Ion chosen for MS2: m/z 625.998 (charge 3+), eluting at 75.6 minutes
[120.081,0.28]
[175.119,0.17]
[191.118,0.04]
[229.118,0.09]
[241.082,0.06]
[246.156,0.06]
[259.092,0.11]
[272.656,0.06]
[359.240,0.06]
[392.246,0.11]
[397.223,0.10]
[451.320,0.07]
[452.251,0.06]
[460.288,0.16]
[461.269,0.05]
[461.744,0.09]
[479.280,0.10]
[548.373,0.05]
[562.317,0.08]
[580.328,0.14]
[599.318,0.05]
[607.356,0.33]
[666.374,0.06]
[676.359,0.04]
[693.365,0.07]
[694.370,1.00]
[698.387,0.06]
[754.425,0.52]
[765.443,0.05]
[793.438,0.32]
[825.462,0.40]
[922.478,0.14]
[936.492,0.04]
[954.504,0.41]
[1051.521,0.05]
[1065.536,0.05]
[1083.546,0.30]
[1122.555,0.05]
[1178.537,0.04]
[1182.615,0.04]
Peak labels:
m/z 175.119: y1
m/z 246.156: y2
m/z 359.240: y3
m/z 460.288: y4
m/z 607.356: y5
m/z 754.425: y6
m/z 825.462: y7
m/z 954.504: y8
m/z 1083.546: y9
m/z 1182.615: y10
m/z 392.246: b1
m/z 479.280: b2
m/z 580.328: b3
m/z 694.370: b4
m/z 793.438: b5
m/z 922.478: b6
m/z 1051.521: b7
m/z 1122.555: b8
m/z 936.492: y8-H2O
m/z 1065.536: y9-H2O
m/z 461.269: b2-H2O
m/z 562.317: b3-H2O
m/z 676.359: b4-H2O
m/z 666.374: a4
m/z 765.443: a5
m/z 229.118: int(VE)
m/z 241.082: int(EE-H2O)
m/z 259.092: int(EE)
m/z 120.081: Imm-F
Putative peptide: (+304.21)-SSTNVEEAFFTLAR
Probability correct: 0.99
Mods: a TMTpro tag on the N-terminus
Calculated monoisotopic mass: 1874.9699 Da
Matched intensity: 88%
Bond coverage: 13 of 13
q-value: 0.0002
Organism: Mus musculus
Measured neutral mass: 1874.972 Da

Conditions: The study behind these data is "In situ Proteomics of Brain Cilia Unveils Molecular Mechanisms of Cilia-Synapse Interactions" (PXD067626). Sample origin: Mus musculus. The sample: extract: streptavidin-enriched biotinylated proteins; fraction: fraction 6. The proteins had been digested by trypsin. Fragmented by HCD.